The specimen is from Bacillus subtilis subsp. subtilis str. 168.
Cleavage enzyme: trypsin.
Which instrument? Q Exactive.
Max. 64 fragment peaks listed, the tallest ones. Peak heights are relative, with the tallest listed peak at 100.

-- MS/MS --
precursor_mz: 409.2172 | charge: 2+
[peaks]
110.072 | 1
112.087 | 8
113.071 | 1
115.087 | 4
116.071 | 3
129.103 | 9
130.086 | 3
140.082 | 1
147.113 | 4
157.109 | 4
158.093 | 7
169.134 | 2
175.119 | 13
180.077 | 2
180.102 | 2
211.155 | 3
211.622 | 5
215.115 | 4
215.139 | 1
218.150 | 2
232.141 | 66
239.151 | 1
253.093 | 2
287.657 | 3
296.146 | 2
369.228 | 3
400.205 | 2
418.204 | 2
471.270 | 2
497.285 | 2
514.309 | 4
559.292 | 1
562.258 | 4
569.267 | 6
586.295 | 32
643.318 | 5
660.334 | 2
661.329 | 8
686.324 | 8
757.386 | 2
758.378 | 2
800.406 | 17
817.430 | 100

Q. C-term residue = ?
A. Arginine (R)

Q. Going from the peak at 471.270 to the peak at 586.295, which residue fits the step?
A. For a gap of 115.025, the match is aspartate (D), with residue mass 115.027.

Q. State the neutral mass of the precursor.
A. Multiplying (m/z − 1.00728) by 2 gives a neutral mass of 816.420 Da.

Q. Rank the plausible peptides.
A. RVNTDGR [very strong, 99%]

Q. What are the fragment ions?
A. [(175.119, "y1"), (232.141, "y2"), (562.258, "y5"), (661.329, "y6"), (471.270, "b4"), (586.295, "b5"), (643.318, "b6"), (157.109, "y1-H2O"), (158.093, "y1-NH3"), (215.115, "y2-NH3"), (239.151, "b2-NH3"), (569.267, "b5-NH3"), (817.430, "precursor"), (112.087, "immonium R-NH3")]

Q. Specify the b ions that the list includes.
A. b4, b5 and b6.

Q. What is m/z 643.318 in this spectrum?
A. m/z 643.318 is assigned as b6, that is, the first 6 residues (RVNTDG), charge 1+.